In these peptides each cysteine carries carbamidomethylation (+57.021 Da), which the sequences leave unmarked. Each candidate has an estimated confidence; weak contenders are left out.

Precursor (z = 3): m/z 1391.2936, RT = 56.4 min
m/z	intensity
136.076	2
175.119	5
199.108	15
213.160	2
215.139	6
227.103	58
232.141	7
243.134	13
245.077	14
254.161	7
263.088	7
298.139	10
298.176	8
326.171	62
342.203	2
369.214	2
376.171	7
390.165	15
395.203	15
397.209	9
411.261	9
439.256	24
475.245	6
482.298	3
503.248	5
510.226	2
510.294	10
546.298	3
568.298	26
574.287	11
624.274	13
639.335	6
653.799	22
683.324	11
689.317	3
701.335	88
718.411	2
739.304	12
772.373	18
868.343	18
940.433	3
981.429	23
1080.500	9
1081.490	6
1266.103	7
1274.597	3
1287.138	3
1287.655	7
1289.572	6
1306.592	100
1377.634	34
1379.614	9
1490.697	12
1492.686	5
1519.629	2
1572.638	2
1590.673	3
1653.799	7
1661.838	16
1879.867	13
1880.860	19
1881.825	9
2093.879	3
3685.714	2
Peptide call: DFGLCKEGISDGATM(ox)KTFCGTPEYLAPEVLEDNDYGR
Confidence in the match: 90%
Modifications: oxidation on M15; Chemical formula: C179H271N45O64S3; Explained intensity: 58%; Organism: Homo sapiens; Neutral mass: 4170.859 Da
Annotated peaks:
| m/z | ion |
|---|---|
| 136.076 | immonium Y |
| 175.119 | y1 |
| 232.141 | y2 |
| 298.139 | int. APE |
| 326.171 | int. PEV |
| 342.203 | int. EVL |
| 390.165 | int. PEY |
| 395.203 | y3 |
| 397.209 | int. APEV |
| 439.256 | int. PEVL |
| 503.248 | int. PEYL |
| 510.226 | y4 |
| 568.298 | int. PEVLE |
| 574.287 | int. PEYLA |
| 624.274 | y5 |
| 653.799 | y11^2+ |
| 683.324 | int. PEVLED |
| 689.317 | y12^2+ |
| 739.304 | y6 |
| 868.343 | y7 |
| 940.433 | y16^2+ |
| 981.429 | y8 |
| 1080.500 | y9 |
| 1289.572 | y11-NH3 |
| 1306.592 | y11 |
| 1377.634 | y12 |
| 1490.697 | y13 |
| 1653.799 | y14 |
| 1879.867 | y16 |
| 1880.860 | y16 isotope |

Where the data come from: Sampled organism(s): Homo sapiens. Precursors were fragmented using HCD.